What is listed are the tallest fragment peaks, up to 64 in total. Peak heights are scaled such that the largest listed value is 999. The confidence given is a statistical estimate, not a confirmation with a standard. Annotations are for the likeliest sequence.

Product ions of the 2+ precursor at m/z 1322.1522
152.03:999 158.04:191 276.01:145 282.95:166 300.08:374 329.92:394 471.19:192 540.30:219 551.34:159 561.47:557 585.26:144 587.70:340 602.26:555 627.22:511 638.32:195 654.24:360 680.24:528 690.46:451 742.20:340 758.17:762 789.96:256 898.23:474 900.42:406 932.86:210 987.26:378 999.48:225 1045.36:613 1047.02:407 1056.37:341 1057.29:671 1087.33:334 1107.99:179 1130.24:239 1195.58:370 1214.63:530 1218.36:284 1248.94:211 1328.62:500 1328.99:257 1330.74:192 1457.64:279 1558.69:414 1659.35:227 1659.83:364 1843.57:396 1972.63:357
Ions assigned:
* 758.17 = y6
* 1087.33 = y9 +TEV
* 1328.62 = y12 +GAL
* 1457.64 = y13 +E
* 1558.69 = y14 +T
* 1659.83 = y15 +T
* 300.08 = b3 +NAN
* 585.26 = b6 +DGI
* 627.22 = y5-NH3
* 282.95 = b3-NH3
* 654.24 = b7-H2O
* 158.04 = a2 or y1-NH3
Best hit: NANDGISLAQTTEGALTEVNNNLQR (fairly high)
Modified residues: none | Molecular formula: C107H179N35O43 | Error: +0.1 ppm | Bonds covered: 8 of 24 | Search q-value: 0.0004 | Measured neutral mass: 2642.290 Da | Residues whose order the peaks leave open: N1-N3, D4-I6, S7-Q10, G14-L16, T17-V19, N20-R25

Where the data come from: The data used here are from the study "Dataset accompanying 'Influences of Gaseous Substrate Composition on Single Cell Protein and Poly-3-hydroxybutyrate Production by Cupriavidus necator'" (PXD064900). The sample was obtained from Cupriavidus necator H16. Proteins were subjected to digestion with trypsin. MS/MS acquired on Orbitrap Fusion Lumos. The fragment scans are low resolution (about ±0.5 m/z).